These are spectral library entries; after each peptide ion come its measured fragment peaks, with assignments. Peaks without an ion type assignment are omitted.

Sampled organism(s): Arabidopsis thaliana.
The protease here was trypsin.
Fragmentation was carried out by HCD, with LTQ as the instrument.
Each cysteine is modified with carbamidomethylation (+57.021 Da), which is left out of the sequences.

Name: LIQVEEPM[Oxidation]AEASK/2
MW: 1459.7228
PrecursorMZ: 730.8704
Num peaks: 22
101.0711 85 immonium Q
129.1021 37 y1-H2O
130.0860 15 y1-NH3
147.1126 31 y1
199.1799 100 a2
227.1747 45 b2
234.1438 14 y2
305.1819 20 y3
341.2188 22 int. IQV
355.2329 82 b3
357.1752 27 int. QVE
375.1762 21 y7^2
608.7764 52 y11-H2O^2
685.3486 24 y7-CH4SO
722.3522 24 parent-NH3^2
749.3472 71 y7
878.3917 19 y8
943.4304 20 y9-CH4SO
1007.4356 47 y9
1106.4984 37 y10
1217.5189 17 y11-NH3
1234.5488 15 y11
Probability correct: 0.99

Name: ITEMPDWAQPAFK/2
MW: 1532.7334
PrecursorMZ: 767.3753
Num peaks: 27
101.0712 10 immonium Q
102.0551 17 immonium E
104.0530 12 immonium M
120.0809 45 immonium F
129.1021 19 y1-H2O
147.1126 15 y1
159.0911 20 immonium W
185.0916 11 int. PD-CO
187.1438 43 a2
197.1282 73 b2-H2O
213.0868 20 int. PD
215.1387 44 b2
231.0968 51 int. TE
294.1802 17 y2
326.1704 100 b3-H2O
344.1812 55 b3
362.1368 12 int. TEM
462.2706 83 y4
530.2667 25 y9^2
573.3069 12 y5-NH3
590.3248 10 y5
598.2635 15 int. PDWAQ
661.3699 17 y6
847.4476 15 y7
962.4781 12 y8
1059.5251 83 y9
1190.5657 9 y10
Probability correct: 0.99

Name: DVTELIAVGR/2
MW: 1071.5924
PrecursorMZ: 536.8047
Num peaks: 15
102.0552 13 immonium E
175.1189 31 y1
187.1073 100 a2
215.1017 37 b2
232.1394 18 y2
298.1401 17 b3-H2O
316.1497 12 b3
331.2082 17 y3
344.1825 14 int. TEL
402.2456 59 y4
427.1825 17 b4-H2O
515.3297 63 y5
628.4131 51 y6
757.4558 26 y7
858.5028 46 y8
Probability correct: 0.99

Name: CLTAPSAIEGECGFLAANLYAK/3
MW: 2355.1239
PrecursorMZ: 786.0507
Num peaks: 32
102.0552 29 immonium E
120.0809 100 immonium F
129.1019 18 y1-H2O
130.0863 15 y1-NH3
133.0429 52 a1
136.0756 32 immonium Y
147.1127 30 y1
187.0711 25 int. EG
200.1390 14 y2-H2O
201.1235 24 y2-NH3
218.1500 32 y2
228.1342 48 int. NL
246.1270 41 a2
256.1280 15 int. APS
274.1225 29 b2
357.1584 25 b3-H2O
365.1273 19 int. CGF
375.1689 25 b3
381.2099 30 y3
428.1944 36 b4-H2O
446.2064 17 b4
494.2981 14 y4
498.2574 15 int. PSAIE
608.3412 22 y5
679.3782 46 y6
683.3161 20 b7-H2O
701.3275 31 b7
750.4140 71 y7
814.4122 16 b8
863.4946 54 y8
1067.5911 28 y10
1227.6122 14 y11
Probability correct: 0.99

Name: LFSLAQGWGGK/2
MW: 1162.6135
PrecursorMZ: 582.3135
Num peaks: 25
101.0710 11 immonium Q
120.0808 100 immonium F
129.1021 26 y1-H2O
130.0861 8 y1-NH3
147.1126 16 y1
157.1333 22 int. LA-CO
159.0914 16 immonium W
173.1284 16 int. SL-CO
183.1127 6 int. SL-H2O
185.1281 10 int. LA
201.1230 16 int. SL
207.1122 5 int. FS-CO
233.1644 91 a2
235.1073 6 int. FS
261.1580 43 b2
330.1807 13 b3-H2O
348.1929 11 b3
447.2347 8 y4
504.2567 19 y5
615.2899 8 y6-NH3
632.3143 8 y6
703.3505 25 y7
816.4363 10 y8
903.4684 43 b8
1050.5377 6 y10
Probability correct: 0.99